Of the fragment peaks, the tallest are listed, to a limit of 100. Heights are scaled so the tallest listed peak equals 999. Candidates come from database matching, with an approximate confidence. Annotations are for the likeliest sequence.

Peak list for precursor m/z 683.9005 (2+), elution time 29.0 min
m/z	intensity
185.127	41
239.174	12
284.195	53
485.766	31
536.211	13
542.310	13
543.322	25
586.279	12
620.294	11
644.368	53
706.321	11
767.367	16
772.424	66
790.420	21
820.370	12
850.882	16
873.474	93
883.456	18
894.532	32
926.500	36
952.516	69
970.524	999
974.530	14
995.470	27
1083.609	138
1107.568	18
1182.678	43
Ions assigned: 543.322 y5+ | 644.368 y6+ | 772.424 y7+ | 873.474 y8+ | 970.524 y9+ | 485.766 y9++ | 1083.609 y10+ | 542.310 y10++ | 1182.678 y11+ | 185.127 b2+ | 284.195 b3+ | 952.516 y9-H2O+ | 586.279 PTQTSA internal
Top candidate: LAVLPTQTSALPR
Est. probability: 0.99
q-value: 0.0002; Source protein: Ribosome biogenesis regulatory protein (PPAR00522_LOCUS7694, A0A7S0V0R9); Location: 85-97; Order not shown by the fragments: L1-A2, S9-R13

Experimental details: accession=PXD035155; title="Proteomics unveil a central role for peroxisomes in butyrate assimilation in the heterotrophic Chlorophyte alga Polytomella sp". Organism(s): Polytomella sp. SAG 198.80. Conditions of this sample: strain: SAG 198.80; material: cells; medium: HAP medium with acetate (1 gC/L); time: exponential growth phase. Enzyme: trypsin. These spectra were measured on Q Exactive HF.